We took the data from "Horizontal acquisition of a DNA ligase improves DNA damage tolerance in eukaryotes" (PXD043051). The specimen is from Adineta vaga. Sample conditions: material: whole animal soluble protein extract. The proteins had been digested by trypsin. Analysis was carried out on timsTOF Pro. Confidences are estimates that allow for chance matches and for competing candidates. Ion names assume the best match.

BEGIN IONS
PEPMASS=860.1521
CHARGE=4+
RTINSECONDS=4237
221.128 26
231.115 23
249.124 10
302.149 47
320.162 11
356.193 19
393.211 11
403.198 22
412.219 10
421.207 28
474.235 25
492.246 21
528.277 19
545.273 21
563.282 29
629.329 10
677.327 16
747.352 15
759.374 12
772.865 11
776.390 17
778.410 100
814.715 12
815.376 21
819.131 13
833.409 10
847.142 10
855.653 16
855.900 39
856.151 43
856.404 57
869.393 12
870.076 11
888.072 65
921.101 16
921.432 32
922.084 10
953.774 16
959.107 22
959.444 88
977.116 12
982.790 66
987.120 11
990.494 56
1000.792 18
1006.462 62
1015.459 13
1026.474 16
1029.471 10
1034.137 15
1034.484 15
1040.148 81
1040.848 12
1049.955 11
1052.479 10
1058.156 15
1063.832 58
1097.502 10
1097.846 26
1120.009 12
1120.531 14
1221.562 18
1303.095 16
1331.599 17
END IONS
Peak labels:
221.128  a2
231.115  b2-H2O
249.124  b2
302.149  b3-H2O
320.162  b3
356.193  internal AANV
393.211  a4
403.198  b4-H2O
421.207  b4
474.235  b5-H2O
492.246  b5
545.273  b6-H2O
563.282  b6
677.327  b7
759.374  b8-NH3
776.390  b8
778.410  y6
814.715  y21^3
833.409  b9
855.653  precursor-H2O^4
855.900  precursor-NH3^4
856.151  precursor-NH3^4 M+1
856.404  precursor-NH3^4 M+2
888.072  y23^3
921.101  y24^3
921.432  y24^3 M+1
959.107  y25^3
982.790  y26^3
990.494  y8
1006.462  y27^3
1026.474  y18^2
1040.148  y28^3
1063.832  y29^3
1097.502  y30^3
1097.846  y30^3 M+1
1221.562  y21^2
1303.095  y22^2
1331.599  y23^2
Best hit: FTATAANVGYGFWSHDLGGHTQEPDPELYTR, probability 90%
Elemental formula: C155H217N41O49
Calculated mass: 3436.5749 Da
Precursor mass error: +1.3 ppm
Intensity explained: 74%
Backbone bonds with an ion: 13 of 30